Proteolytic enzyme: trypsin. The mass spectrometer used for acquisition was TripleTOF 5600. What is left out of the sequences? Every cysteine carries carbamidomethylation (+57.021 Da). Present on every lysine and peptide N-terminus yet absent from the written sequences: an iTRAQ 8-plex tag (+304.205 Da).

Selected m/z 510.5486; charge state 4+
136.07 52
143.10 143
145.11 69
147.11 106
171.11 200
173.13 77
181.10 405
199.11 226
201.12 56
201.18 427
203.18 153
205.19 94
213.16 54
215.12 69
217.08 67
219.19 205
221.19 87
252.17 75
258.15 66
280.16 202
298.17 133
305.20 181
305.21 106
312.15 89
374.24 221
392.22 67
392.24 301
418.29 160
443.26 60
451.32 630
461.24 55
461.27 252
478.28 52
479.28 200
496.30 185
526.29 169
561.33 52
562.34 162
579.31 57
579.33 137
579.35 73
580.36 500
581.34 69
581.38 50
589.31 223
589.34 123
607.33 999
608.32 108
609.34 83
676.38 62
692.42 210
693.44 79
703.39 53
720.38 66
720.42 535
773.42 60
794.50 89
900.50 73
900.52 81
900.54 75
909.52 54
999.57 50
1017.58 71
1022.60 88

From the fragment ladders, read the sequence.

Neutral precursor mass: 2038.165 Da, from m/z 510.5486 at charge 4+.

y series, C-terminal residue first, counted from water plus a proton (19.018):
y1 451.32: +432.30 = K(+304.21)
y2 580.36: +129.04 = E
y3 693.44: +113.08 = L/I
y4 794.50: +101.06 = T
y5 909.52: +115.02 = D
y6 1022.60: +113.08 = L/I
Difference between MH+ and the last y ion: 1016.57 = a stretch of undetermined residues

b ladder (N-terminus first), start = proton (1.007):
b1 392.24: +391.23 = S with the terminal +304.21
b2 479.28: +87.04 = S
b3 607.33: +128.05 = Q
b4 720.42: +113.09 = L/I
b? 1017.58: +297.16 = a stretch of undetermined residues

Partial sequence: SSQL<297.16>LDTLEK. Read L as L or I.

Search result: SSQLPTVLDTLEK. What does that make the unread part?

Gap 297.16 -> PTV (297.169)
The whole peptide comes to 2038.177 Da, against 2038.165 measured.

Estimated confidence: 99%
Interpreted peaks:
171.11	int PT-CO
173.13	int TV-CO
181.10	int PT-H2O
199.11	int PT
201.12	int TV
213.16	int VL
217.08	int DT
280.16	int PTV-H2O
298.17	int PTV
392.24	b1
451.32	y1
461.27	b2-H2O
479.28	b2
526.29	int PTVLD
561.33	y7 2+
562.34	y2-H2O
579.33	a3
580.36	y2
589.31	b3-H2O
607.33	b3
692.42	a4
693.44	y3
703.39	b4-NH3
720.42	b4
794.50	y4
900.50	b6-H2O
909.52	y5
999.57	b7-H2O
1017.58	b7
1022.60	y6